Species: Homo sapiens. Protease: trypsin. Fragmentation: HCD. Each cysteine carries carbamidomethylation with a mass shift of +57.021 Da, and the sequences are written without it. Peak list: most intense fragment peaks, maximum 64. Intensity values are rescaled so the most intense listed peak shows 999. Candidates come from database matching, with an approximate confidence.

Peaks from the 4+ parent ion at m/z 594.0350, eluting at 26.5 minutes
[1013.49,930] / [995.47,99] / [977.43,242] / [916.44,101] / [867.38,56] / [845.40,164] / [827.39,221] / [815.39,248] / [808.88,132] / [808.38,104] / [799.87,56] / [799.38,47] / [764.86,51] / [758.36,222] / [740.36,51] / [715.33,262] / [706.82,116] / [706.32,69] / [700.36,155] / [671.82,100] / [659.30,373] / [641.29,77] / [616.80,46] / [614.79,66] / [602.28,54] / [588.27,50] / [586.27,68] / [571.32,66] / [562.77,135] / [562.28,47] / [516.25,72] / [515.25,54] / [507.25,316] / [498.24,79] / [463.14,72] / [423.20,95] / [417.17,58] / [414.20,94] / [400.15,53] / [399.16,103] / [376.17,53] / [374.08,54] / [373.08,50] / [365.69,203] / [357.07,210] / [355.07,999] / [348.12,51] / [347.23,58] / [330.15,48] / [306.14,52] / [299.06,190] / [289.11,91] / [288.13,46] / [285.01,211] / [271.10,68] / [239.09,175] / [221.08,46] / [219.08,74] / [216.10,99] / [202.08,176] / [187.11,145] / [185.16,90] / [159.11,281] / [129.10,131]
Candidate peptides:
1) AGKEESGVSVSNSQPTN(deam)ESHSIK (99%)
Mods: deamidation on N17
Share of listed intensity explained: 65%
Cleavages seen: 16 of 22
Organism: Homo sapiens
Order not fixed by the main ion series: A1-K3, S19-H20, S21-K23
Interpreted peaks:
1013.49  y_9+
659.30  b_7+
507.25  y_9++
159.11  int(VS-CO)
715.33  y_13++
815.39  y_7+
758.36  b_8+
827.39  b_9-H2O+
202.08  int(SN)
845.40  b_9+
700.36  y_6+
187.11  int(VS)
562.77  y_10-NH3++
808.88  y_15++ M+1
129.10  y_1-H2O+
706.82  y_13-NH3++
808.38  y_15++
916.44  y_8+
671.82  y_12++
995.47  y_9-H2O+
216.10  int(SQ)
423.20  b_9++
414.20  b_9-H2O++
289.11  int(SNS)
498.24  y_9-H2O++
641.29  b_7-H2O+
516.25  b_11++
706.32  y_20+++
271.10  int(SNS-H2O)
614.79  y_11++
571.32  y_5+
347.23  y_3+
417.17  int(SNSQ)
799.87  y_15-NH3++
515.25  b_5+
602.28  b_6+
740.36  b_8-H2O+
764.86  y_14++
562.28  y_10-H2O++
799.38  y_15-H2O++
616.80  b_13++